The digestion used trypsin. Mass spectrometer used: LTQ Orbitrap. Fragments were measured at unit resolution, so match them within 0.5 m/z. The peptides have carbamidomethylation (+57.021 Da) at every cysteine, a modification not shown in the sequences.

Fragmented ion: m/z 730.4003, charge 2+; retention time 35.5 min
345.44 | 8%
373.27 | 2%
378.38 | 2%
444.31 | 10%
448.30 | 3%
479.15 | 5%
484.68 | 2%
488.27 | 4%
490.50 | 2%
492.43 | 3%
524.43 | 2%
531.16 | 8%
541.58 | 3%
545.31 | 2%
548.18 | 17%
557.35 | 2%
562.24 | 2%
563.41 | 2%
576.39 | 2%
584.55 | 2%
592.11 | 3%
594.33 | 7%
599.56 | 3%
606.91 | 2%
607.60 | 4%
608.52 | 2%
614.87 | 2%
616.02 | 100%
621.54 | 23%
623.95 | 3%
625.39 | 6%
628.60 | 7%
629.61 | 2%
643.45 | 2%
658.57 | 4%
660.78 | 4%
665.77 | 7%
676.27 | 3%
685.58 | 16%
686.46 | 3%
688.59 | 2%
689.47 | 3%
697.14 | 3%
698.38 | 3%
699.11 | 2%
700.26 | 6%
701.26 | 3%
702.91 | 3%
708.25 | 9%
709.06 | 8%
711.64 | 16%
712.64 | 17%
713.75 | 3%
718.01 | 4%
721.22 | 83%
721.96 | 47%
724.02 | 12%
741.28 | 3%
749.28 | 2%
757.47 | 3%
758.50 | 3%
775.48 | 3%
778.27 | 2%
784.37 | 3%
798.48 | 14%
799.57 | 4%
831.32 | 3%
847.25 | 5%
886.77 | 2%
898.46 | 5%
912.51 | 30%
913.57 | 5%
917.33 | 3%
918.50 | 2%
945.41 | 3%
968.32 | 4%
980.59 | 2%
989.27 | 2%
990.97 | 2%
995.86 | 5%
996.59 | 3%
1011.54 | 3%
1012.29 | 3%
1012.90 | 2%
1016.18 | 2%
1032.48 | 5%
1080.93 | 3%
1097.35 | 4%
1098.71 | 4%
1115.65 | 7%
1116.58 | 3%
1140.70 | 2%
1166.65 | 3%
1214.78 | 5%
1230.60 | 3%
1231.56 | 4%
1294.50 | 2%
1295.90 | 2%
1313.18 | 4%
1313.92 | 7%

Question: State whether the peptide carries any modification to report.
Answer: No modifications to list.

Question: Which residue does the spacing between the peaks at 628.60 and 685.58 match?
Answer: The step is 56.98; glycine (G) has residue mass 57.02 and matches it.

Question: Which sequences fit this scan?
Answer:
#1 SMTQNNVGALVVVK: secure, 99%

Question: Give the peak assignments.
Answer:
345.44  y3
444.31  y4
448.30  b4
545.31  b5-NH3
621.54  y12²⁺
628.60  y6
629.61  y6 M+1
685.58  y7
686.46  y7 M+1
721.22  parent-H2O²⁺
757.47  b7-H2O
775.48  b7
1098.71  b11-NH3
1115.65  b11
1116.58  b11 M+1
1214.78  b12
1295.90  b13-H2O
1313.92  b13